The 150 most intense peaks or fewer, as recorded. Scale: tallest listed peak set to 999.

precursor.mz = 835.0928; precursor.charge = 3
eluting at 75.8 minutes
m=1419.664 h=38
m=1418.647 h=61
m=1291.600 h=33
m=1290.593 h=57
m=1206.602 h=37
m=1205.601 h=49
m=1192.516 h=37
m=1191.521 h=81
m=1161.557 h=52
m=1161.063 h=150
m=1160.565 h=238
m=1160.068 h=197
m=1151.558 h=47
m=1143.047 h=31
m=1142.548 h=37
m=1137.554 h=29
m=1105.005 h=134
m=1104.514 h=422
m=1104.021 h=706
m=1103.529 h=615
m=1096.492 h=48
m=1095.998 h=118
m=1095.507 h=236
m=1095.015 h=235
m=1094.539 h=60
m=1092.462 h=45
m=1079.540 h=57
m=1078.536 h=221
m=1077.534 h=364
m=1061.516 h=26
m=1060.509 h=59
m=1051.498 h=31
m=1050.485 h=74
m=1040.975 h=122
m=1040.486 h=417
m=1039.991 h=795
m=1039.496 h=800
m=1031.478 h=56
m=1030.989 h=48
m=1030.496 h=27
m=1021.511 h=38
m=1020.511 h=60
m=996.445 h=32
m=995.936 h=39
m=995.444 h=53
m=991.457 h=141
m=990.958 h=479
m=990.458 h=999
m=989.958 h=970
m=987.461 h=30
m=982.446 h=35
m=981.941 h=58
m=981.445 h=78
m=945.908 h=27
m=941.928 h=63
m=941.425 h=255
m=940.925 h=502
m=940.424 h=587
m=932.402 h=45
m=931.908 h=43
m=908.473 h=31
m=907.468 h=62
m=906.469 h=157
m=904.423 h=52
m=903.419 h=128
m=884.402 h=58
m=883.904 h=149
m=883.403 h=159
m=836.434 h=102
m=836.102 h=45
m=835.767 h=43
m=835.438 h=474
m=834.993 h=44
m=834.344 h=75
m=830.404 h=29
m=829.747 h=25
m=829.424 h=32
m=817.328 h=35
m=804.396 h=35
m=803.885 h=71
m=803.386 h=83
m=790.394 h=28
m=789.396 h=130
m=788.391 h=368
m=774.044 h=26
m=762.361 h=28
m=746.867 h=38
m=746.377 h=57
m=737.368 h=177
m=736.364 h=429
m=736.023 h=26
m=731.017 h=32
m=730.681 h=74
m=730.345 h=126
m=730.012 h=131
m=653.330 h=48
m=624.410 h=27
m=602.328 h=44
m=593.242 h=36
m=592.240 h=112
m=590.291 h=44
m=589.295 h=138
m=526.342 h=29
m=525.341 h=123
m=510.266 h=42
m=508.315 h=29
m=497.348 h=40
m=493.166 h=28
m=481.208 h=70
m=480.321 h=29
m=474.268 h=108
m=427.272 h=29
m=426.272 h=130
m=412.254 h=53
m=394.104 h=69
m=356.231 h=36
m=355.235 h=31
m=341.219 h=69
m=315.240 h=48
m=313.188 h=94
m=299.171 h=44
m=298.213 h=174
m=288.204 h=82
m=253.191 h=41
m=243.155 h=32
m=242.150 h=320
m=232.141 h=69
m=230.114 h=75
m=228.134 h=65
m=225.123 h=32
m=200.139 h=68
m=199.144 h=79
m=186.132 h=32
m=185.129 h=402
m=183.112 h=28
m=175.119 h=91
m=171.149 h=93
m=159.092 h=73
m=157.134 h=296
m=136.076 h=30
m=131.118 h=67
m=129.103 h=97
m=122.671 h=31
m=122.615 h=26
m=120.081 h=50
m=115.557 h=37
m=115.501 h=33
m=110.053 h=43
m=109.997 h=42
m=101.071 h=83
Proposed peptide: ALIQVVNC[Carbamidomethyl]NGERVFDGELQEGR, probable, 90%
Mods: carbamidomethylation on C8 | Theoretical neutral mass: 2502.2285 Da | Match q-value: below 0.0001 | Observed mass: 2502.257 Da | Order taken from the database: A1-L2, N9-E11, R12-V13, G16-E17, L18-E20
Labelled peaks: immonium Q (101.071), immonium F (120.081), a2 (157.134), VV-CO internal (171.149), y1 (175.119), b2 (185.129), b2 13C (186.132), VV internal (199.144), QV-CO internal (200.139), QV internal (228.134), y2 (232.141), IQ internal (242.150), IQ internal 13C (243.155), b3 (298.213), VVN internal (313.188), IQV internal (341.219), LIQ internal (355.235), b4 (426.272), b4 13C (427.272), a5 (497.348), b5-NH3 (508.315), b5 (525.341), b5 13C (526.342), y5 (602.328), b6 (624.410), y11^2 (653.330), y7 (788.391), y7 13C (789.396), y7 13C2 (790.394), y14^2 (803.386), y14^2 13C (803.885), y15^2 (883.403), y15^2 13C (883.904), y15^2 13C2 (884.402), y8 (903.419), y8 13C (904.423), y16-NH3^2 (931.908), y16-NH3^2 13C (932.402), y16^2 (940.424), y16^2 13C (940.925), y16^2 13C2 (941.425), y16^2 13C3 (941.928), y17-NH3^2 (981.445), y17-NH3^2 13C (981.941), y17-NH3^2 13C2 (982.446), y17^2 (989.958), y17^2 13C (990.458), y17^2 13C2 (990.958), y17^2 13C3 (991.457), y18-H2O^2 (1030.496), y18-H2O^2 13C (1030.989), y18^2 (1039.496), y18^2 13C (1039.991), y18^2 13C2 (1040.486), y9 (1050.485), y19-NH3^2 (1095.015), y19^2 (1103.529), y19^2 13C (1104.021), y19^2 13C2 (1104.514), y20-NH3^2 (1151.558), y20^2 (1160.068), y20^2 13C (1160.565), y20^2 13C2 (1161.063), y20^2 13C3 (1161.557)

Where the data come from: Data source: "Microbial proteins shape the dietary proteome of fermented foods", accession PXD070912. Bead-beating lysis in 5% SDS, S-Trap digestion with trypsin, 1 µg peptides on 75 cm PepMap C18 nanoLC, 140 min gradient, Orbitrap Exploris 480 DDA top-15. Experimental condition: material: tempeh; extract: SDS lysate, S-Trap tryptic peptides. Proteins were digested with trypsin. Instrument and fragmentation method: Orbitrap Exploris 480, HCD.